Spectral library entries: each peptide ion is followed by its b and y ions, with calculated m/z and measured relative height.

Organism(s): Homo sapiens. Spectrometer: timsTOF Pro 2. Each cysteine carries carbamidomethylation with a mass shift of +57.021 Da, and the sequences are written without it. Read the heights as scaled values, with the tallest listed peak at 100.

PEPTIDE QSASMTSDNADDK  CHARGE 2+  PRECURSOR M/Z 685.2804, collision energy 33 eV
262.140 [81%](y2) 448.204 [75%](y4) 562.247 [71%](y5) 677.274 [85%](y6) 764.306 [100%](y7) 865.353 [73%](y8)
996.394 [46%](y9) 1083.426 [19%](y10)

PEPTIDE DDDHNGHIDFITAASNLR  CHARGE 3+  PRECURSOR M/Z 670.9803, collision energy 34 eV
366.704 [38%](y7^2) 396.139 [32%](b7^2) 402.246 [13%](y3) 423.246 [28%](y8^2) 452.681 [63%](b8^2) 489.278 [47%](y4)
510.194 [72%](b9^2) 560.315 [52%](y5) 583.729 [58%](b10^2) 597.190 [9%](b5) 631.352 [93%](y6) 640.271 [47%](b11^2)
654.211 [25%](b6) 679.365 [26%](y12^2) 690.794 [15%](b12^2) 707.875 [12%](y13^2) 726.313 [22%](b13^2) 732.400 [100%](y7)
761.831 [13%](b14^2) 791.270 [37%](b7) 833.426 [11%](y15^2) 845.484 [11%](y8) 890.940 [15%](y16^2) 904.354 [5%](b8)
992.552 [18%](y9) 1019.381 [14%](b9) 1107.579 [4%](y10) 1166.450 [11%](b10) 1220.663 [11%](y11) 1279.534 [17%](b11)

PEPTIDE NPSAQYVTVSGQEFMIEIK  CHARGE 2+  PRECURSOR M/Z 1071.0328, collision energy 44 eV
370.172 [10%](b4) 389.239 [27%](y3) 498.231 [52%](b5) 502.324 [9%](y4) 633.364 [32%](y5) 661.294 [10%](b6)
760.362 [100%](b7) 780.432 [35%](y6) 861.410 [33%](b8) 960.479 [42%](b9) 1280.656 [9%](y11) 1480.772 [9%](y13)

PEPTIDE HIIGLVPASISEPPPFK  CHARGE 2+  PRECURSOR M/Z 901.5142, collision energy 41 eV
251.150 [21%](b2) 364.234 [55%](b3) 391.234 [39%](y3) 421.256 [32%](b4) 488.287 [64%](y4) 534.340 [44%](b5)
585.340 [64%](y5) 633.408 [100%](b6) 714.382 [23%](y6) 801.414 [9%](y7) 1169.620 [64%](y11) 1217.689 [9%](b12)
1314.742 [26%](b13) 1551.878 [26%](y15)

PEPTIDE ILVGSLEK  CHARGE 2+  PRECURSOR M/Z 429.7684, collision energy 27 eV
227.175 [4%](b2) 276.155 [11%](y2) 389.239 [18%](y3) 476.271 [9%](y4) 533.293 [73%](y5) 632.361 [100%](y6)
745.445 [66%](y7)

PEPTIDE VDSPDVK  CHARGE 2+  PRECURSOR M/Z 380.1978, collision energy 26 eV
215.103 [42%](b2) 246.181 [71%](y2) 361.208 [33%](y3) 399.187 [33%](b4) 458.261 [57%](y4) 514.214 [31%](b5)
545.293 [97%](y5) 660.320 [100%](y6)

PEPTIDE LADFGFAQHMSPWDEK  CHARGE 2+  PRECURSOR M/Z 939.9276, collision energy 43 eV
391.182 [43%](y3) 504.245 [100%](b5) 674.314 [46%](y5) 722.351 [52%](b7) 761.346 [83%](y6) 892.387 [20%](y7)
1029.446 [39%](y8) 1488.673 [20%](b13)

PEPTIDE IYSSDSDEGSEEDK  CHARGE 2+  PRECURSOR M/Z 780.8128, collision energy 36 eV
262.140 [66%](y2) 277.155 [100%](b2) 364.187 [57%](b3) 391.182 [86%](y3) 520.225 [59%](y4) 566.246 [91%](b5)
664.278 [95%](y6) 768.305 [66%](b7) 793.321 [95%](y7) 908.348 [23%](y8) 995.380 [45%](y9) 1284.471 [32%](y12)

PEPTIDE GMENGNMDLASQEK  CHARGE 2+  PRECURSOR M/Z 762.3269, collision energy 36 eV
318.112 [74%](b3) 404.214 [93%](y3) 489.176 [33%](b5) 491.246 [61%](y4) 562.283 [28%](y5) 675.367 [22%](y6)
734.260 [80%](b7) 790.394 [22%](y7) 849.287 [26%](b8) 921.435 [100%](y8) 1035.478 [93%](y9) 1092.499 [54%](y10)
1206.542 [28%](y11)

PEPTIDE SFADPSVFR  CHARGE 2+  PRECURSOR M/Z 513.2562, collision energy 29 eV
235.108 [21%](b2) 306.145 [11%](b3) 322.187 [9%](y2) 421.172 [11%](b4) 421.256 [2%](y3) 508.288 [5%](y4)
605.341 [100%](y5) 720.367 [14%](y6) 791.405 [26%](y7)

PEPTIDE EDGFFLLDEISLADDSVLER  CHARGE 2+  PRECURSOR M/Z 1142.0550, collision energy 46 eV
302.098 [49%](b3) 304.162 [35%](y2) 417.246 [40%](y3) 449.167 [67%](b4) 516.314 [50%](y4) 596.235 [57%](b5)
603.346 [13%](y5) 709.319 [99%](b6) 718.373 [46%](y6) 822.403 [30%](b7) 833.400 [75%](y7) 904.437 [100%](y8)
937.430 [38%](b8) 1017.521 [57%](y9) 1066.473 [14%](b9) 1104.553 [14%](y10) 1179.557 [24%](b10) 1217.637 [25%](y11)
1266.589 [12%](b11) 1461.707 [12%](y13)

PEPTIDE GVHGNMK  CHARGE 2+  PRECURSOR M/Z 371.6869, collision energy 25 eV
278.153 [40%](y2) 294.156 [94%](b3) 351.178 [62%](b4) 392.196 [14%](y3) 449.218 [100%](y4) 465.220 [62%](b5)
586.277 [13%](y5)

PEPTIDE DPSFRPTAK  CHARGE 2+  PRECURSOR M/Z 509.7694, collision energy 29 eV
300.119 [47%](b3) 416.250 [24%](y4) 572.352 [24%](y5) 603.289 [65%](b5) 719.420 [85%](y6) 801.389 [25%](b7)
806.452 [100%](y7) 872.426 [34%](b8) 903.505 [56%](y8)